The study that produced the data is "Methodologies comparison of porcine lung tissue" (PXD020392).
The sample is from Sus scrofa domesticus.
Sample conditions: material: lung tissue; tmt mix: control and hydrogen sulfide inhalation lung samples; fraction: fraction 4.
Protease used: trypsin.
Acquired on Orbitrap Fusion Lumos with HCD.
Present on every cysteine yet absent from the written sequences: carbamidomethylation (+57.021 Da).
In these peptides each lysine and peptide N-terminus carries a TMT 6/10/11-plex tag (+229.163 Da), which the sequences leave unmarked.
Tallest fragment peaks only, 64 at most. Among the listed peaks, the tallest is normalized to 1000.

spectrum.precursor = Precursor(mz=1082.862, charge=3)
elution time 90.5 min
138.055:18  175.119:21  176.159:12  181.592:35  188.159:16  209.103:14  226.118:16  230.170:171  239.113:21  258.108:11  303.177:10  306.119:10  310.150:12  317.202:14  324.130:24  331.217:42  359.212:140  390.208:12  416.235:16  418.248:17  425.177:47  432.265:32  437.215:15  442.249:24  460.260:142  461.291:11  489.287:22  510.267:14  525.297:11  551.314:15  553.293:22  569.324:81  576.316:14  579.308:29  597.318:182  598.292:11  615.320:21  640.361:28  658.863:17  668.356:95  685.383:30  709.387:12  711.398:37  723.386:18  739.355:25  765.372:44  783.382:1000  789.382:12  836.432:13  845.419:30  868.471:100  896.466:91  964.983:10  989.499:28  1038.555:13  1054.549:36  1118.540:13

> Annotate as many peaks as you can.
175.119 y(1) +R | 303.177 y(2) +Q | 390.208 y(3) +S | 615.320 y(5) +PQ | 789.382 y(7) +SS | 989.499 y(9) +SL | 1118.540 y(10) +E | 317.202 b(1) +S | 418.248 b(2) +T | 489.287 b(3) +A | 576.316 b(4) +S | 845.419 b(7) +GPD | 658.863 b(9)++ +KN | 723.386 b(10)++ +E | 836.432 b(12)++ +PE | 964.983 b(14)++ +QE | 598.292 y(5)-NH3 | 461.291 a(3) | 230.170 tag ion

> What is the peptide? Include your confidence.
STASGPDKNEPEQEAEESLSSPQSQR
Probability: 0.99
Other contenders: n/a

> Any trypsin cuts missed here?
Count: 1. Location: after K8.

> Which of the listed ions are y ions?
y1, y2, y3, y5, y7, y9 and y10.

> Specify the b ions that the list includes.
b1, b2, b3, b4, b7, b9, b10, b12 and b14.